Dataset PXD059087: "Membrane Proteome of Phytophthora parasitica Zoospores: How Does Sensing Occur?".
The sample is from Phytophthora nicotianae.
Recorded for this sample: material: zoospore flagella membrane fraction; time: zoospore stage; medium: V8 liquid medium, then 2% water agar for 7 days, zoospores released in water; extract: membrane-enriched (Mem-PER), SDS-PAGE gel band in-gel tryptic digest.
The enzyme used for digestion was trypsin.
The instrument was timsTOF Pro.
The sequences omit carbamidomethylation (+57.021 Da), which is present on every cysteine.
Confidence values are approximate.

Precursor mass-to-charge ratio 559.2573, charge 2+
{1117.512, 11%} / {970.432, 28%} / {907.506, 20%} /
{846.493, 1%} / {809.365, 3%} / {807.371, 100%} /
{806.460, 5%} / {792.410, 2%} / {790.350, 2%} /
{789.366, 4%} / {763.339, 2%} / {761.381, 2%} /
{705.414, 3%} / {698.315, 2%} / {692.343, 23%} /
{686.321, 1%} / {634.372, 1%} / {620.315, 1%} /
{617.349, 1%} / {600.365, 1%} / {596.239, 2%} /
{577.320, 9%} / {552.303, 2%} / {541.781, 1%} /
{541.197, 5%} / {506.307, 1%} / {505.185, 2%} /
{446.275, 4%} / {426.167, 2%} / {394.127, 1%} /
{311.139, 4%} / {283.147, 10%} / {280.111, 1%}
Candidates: {"FYDDMTLGR": 0.99}
Mods: none
Precursor error: +8.1 ppm
Matched intensity: 75%
Bonds covered: 5 of 8
Neutral mass: 1116.500 Da
Labelled peaks: 446.275 = y(4), 577.320 = y(5), 692.343 = y(6), 807.371 = y(7), 970.432 = y(8), 311.139 = b(2), 426.167 = b(3), 541.197 = b(4), 789.366 = y(7)-H2O, 790.350 = y(7)-NH3, 283.147 = a(2), 394.127 = internal YDD